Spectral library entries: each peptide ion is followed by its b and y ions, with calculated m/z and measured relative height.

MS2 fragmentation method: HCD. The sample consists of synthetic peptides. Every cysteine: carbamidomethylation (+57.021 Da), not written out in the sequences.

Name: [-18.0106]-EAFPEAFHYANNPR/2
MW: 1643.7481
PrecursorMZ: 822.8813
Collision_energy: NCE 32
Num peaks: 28
175.119 8 y1+
183.076 2 b2+
272.172 34 y2+
330.145 4 b3+
386.215 9 y3+
427.198 17 b4+
436.212 42 y7++
500.258 18 y4+
509.746 12 y8++
545.265 19 y9++
556.240 30 b5+
571.295 63 y5+
609.786 5 y10++
627.277 20 b6+
658.313 78 y11++
731.847 8 y12++
734.358 100 y6+
774.346 2 b7+
871.417 90 y7+
911.405 11 b8+
1018.485 48 y8+
1074.468 4 b9+
1089.522 28 y9+
1145.505 2 b10+
1218.565 14 y10+
1259.548 2 b11+
1315.618 17 y11+
1373.591 2 b12+

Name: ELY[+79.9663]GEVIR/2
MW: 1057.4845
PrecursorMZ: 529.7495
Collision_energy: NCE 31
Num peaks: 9
175.119 53 y1+
243.134 5 b2+
288.203 56 y2+
387.271 52 y3+
465.228 20 y7++
516.314 20 y4+
573.336 95 y5+
816.365 100 y6+
929.449 3 y7+

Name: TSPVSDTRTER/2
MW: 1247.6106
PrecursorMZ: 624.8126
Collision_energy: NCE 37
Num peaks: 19
175.119 51 y1+
189.087 12 b2+
286.140 2 b3+
304.162 2 y2+
331.683 76 y5++
385.208 2 b4+
389.196 4 y6++
405.209 6 y3+
432.712 2 y7++
530.773 100 y9++
574.289 20 y10++
587.267 2 b6+
662.358 13 y5+
777.385 3 y6+
864.417 9 y7+
945.464 2 b9+
963.485 4 y8+
1060.538 6 y9+
1074.506 17 b10+

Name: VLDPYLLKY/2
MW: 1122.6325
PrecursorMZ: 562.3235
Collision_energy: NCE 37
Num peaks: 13
182.081 17 y1+
213.160 79 b2+
310.176 100 y2+
328.187 29 b3+
398.734 26 y6++
423.260 43 y3+
536.344 28 y4+
588.303 4 b5+
699.408 18 y5+
701.387 3 b6+
796.460 77 y6+
911.487 21 y7+
1024.571 7 y8+

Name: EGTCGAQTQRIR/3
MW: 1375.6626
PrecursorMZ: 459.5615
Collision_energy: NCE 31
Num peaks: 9
175.119 5 y1+
286.685 1 y4++
337.209 6 y5++
401.238 7 y6++
436.757 13 y7++
465.267 100 y8++
545.283 45 y9++
595.807 10 y10++
624.317 9 y11++

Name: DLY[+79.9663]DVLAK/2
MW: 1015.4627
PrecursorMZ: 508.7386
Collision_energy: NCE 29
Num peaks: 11
147.113 35 y1+
218.150 40 y2+
229.118 19 b2+
331.234 24 y3+
430.302 11 y4+
451.225 18 y7++
472.148 9 b3+
545.329 15 y5+
587.175 10 b4+
686.243 9 b5+
788.359 100 y6+

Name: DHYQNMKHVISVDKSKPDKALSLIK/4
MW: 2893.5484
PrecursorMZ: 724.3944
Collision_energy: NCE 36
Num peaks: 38
147.113 34 y1+
253.093 100 b2+
260.197 18 y2+
373.281 2 y3+
416.156 21 b3+
460.313 5 y4+
492.808 9 y9++
527.730 11 b8++
544.215 7 b4+
556.856 2 y10++
573.397 3 y5+
577.264 15 b9++
600.372 2 y11++
633.806 5 b10++
637.656 4 b16+++
644.434 7 y6+
658.258 6 b5+
660.061 4 y18+++
664.419 6 y12++
677.322 3 b11++
721.932 4 y13++
726.856 2 b12++
771.467 2 y14++
772.529 6 y7+
789.298 6 b6+
812.422 2 b21+++
814.983 8 y15++
827.140 2 y22+++
841.432 4 b22+++
871.525 12 y16++
879.127 3 b23+++
881.495 4 y23+++
887.556 3 y8+
917.393 4 b7+
921.059 5 y17++
955.981 3 b16++
984.609 19 y9+
1199.736 4 y11+

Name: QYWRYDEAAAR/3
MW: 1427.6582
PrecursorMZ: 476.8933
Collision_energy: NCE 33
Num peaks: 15
175.119 32 y1+
194.619 2 y4++
246.156 16 y2+
292.129 2 b2+
317.193 41 y3+
388.230 48 y4+
399.190 3 b5++
476.236 47 y8++
517.273 39 y5+
569.275 100 y9++
627.781 1 b10++
632.300 13 y6+
650.807 26 y10++
795.363 11 y7+
797.373 2 b5+

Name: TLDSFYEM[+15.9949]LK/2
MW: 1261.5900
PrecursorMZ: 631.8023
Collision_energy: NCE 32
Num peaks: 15
147.113 8 y1+
215.139 76 b2+
260.197 8 y2+
330.166 28 b3+
407.232 23 y3+
417.198 7 b4+
423.707 2 y6++
536.275 25 y4+
564.266 2 b5+
699.338 48 y5+
846.407 23 y6+
856.372 1 b7+
933.439 40 y7+
1048.466 100 y8+
1161.550 3 y9+

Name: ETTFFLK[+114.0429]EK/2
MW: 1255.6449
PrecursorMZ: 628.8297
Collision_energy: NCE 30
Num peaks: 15
147.113 9 y1+
231.098 10 b2+
276.155 12 y2+
332.145 6 b3+
389.727 3 y5++
463.261 4 y6++
479.214 4 b4+
513.785 3 y7++
518.293 59 y3+
626.282 2 b5+
631.377 71 y4+
778.446 100 y5+
925.514 47 y6+
1026.562 43 y7+
1127.609 2 y8+

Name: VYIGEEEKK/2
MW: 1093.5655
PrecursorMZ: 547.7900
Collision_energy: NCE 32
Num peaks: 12
147.113 8 y1+
263.139 80 b2+
275.208 17 y2+
376.223 2 b3+
404.250 6 y3+
416.724 19 y7++
498.256 17 y8++
533.293 8 y4+
662.336 5 y5+
719.357 84 y6+
832.441 100 y7+
995.504 18 y8+